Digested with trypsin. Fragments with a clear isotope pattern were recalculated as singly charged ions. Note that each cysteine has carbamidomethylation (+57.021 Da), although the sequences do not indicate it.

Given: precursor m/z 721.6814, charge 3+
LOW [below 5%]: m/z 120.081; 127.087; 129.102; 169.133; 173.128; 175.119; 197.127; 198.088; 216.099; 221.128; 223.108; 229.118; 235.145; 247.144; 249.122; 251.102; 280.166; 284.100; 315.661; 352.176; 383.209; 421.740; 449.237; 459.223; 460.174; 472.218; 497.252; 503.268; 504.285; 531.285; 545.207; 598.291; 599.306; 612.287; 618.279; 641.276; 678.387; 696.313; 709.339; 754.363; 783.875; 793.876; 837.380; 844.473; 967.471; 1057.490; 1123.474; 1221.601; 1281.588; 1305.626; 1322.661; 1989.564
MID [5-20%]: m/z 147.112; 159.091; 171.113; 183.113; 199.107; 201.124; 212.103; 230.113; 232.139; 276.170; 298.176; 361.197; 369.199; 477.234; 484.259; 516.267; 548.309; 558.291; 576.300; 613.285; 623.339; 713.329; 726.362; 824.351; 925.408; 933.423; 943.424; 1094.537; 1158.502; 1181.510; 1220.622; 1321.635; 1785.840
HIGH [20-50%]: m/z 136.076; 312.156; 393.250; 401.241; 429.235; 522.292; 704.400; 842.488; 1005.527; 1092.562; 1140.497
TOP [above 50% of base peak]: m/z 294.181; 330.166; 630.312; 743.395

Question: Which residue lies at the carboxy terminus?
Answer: R, arginine.

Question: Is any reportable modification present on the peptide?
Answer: None.

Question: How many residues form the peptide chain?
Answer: Its length is 18 residues.

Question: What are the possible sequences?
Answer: TPVWNDETQSYVLNFHGR - 0.99

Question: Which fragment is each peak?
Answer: 120.081 is F immonium, 136.076 is Y immonium, 159.091 is W immonium, 169.133 is int(PV-CO), 171.113 is a2, 175.119 is y1, 197.127 is int(PV), 198.088 is int(QS-H2O), 199.107 is b2, 212.103 is int(TQ-H2O), 216.099 is int(QS), 223.108 is int(SY-CO), 230.113 is int(TQ), 232.139 is y2, 251.102 is int(SY), 280.166 is b3-H2O, 298.176 is b3, 315.661 is y5^2+, 352.176 is y3-NH3, 369.199 is y3, 383.209 is int(PVW), 421.740 is y7^2+, 484.259 is b4, 497.252 is int(PVWN), 503.268 is y8^2+, 516.267 is y4, 598.291 is b5, 613.285 is y5-NH3, 630.312 is y5, 696.313 is b6-NH3, 713.329 is b6, 726.362 is y6-NH3, 743.395 is y6, 824.351 is b7-H2O, 925.408 is b8-H2O, 933.423 is y15^2+, 943.424 is b8, 1005.527 is y8, 1092.562 is y9, 1140.497 is b10-H2O, 1158.502 is b10, 1220.622 is y10

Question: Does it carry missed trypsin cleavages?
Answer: None were missed.

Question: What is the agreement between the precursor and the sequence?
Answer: +2.0 ppm, based on a calculated m/z of 721.6800.

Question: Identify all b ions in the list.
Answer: b2, b3, b4, b5, b6, b8 and b10.